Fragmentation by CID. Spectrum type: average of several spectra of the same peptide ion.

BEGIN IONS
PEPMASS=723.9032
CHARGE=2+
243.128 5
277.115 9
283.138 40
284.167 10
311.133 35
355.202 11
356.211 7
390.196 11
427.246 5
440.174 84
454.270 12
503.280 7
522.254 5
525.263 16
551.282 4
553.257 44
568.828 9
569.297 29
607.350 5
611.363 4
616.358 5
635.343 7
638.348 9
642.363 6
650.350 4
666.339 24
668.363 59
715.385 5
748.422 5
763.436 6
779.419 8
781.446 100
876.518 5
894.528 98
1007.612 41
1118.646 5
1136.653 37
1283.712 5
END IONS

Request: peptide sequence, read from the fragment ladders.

Precursor neutral mass is 1445.792 Da (m/z 723.9032, charge state 2+).

y series (read from the C-terminus; start 19.018, water plus a proton):
y2 284.167: +265.149 = a gap, perhaps H + K
y3 355.202: +71.035 = A
y4 454.270: +99.068 = V
y5 569.297: +115.027 = D
y6 668.363: +99.066 = V
y7 781.446: +113.083 = L/I
y8 894.528: +113.082 = L/I
y9 1007.612: +113.084 = L/I
y10 1136.653: +129.041 = E
y11 1283.712: +147.059 = F
Subtracting the last y ion from MH+: 163.09 = Y

From the N-terminus, the b series, with one proton (1.007) as its origin:
b2 311.133: +310.126 = a gap, perhaps F + Y
b3 440.174: +129.041 = E
b4 553.257: +113.083 = L/I
b5 666.339: +113.082 = L/I
b6 779.419: +113.080 = L/I

From these steps alone: YFELLLVDVA<gap 265.149>. L is written for L/I.

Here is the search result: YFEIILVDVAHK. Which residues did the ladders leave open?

265.149 = HK (calculated 265.154)
Peptide mass: 1445.792 Da (calculated).

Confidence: high
Ion assignments: {"284.167": "y2", "355.202": "y3", "454.270": "y4", "569.297": "y5", "668.363": "y6", "781.446": "y7", "894.528": "y8", "1007.612": "y9", "1136.653": "y10", "568.828": "y10^2+", "1283.712": "y11", "642.363": "y11^2+", "311.133": "b2", "440.174": "b3", "553.257": "b4", "666.339": "b5", "779.419": "b6", "551.282": "y5-H2O", "650.350": "y6-H2O", "763.436": "y7-H2O", "876.518": "y8-H2O", "1118.646": "y10-H2O", "283.138": "a2", "525.263": "a4", "638.348": "a5", "715.385": "precursor-NH3^2+", "243.128": "int(EI)", "277.115": "int(FE)", "356.211": "int(EII)", "390.196": "int(FEI)", "427.246": "int(LVDV)", "503.280": "int(FEII)"}